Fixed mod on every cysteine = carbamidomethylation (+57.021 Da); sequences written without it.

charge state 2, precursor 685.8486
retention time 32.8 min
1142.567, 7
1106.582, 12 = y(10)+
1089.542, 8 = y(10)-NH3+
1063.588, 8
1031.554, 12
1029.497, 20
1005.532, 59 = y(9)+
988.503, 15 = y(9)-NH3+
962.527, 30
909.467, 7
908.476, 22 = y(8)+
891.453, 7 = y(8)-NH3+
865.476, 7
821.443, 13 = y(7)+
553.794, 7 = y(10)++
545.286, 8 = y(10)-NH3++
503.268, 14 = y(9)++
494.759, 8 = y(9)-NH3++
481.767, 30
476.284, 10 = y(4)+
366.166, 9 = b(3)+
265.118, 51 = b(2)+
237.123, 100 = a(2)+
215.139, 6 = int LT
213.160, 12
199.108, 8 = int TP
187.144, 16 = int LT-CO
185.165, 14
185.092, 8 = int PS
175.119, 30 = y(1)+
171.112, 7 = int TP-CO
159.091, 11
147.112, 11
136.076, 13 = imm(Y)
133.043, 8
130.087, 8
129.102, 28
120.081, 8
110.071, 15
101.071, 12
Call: TYTPSSSK[Carbamyl]SLTR - 0.80

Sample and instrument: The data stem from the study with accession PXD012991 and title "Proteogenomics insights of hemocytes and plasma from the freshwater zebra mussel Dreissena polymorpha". Sample: Dreissena polymorpha. Digestion of the proteins employed trypsin. Acquired on Q Exactive.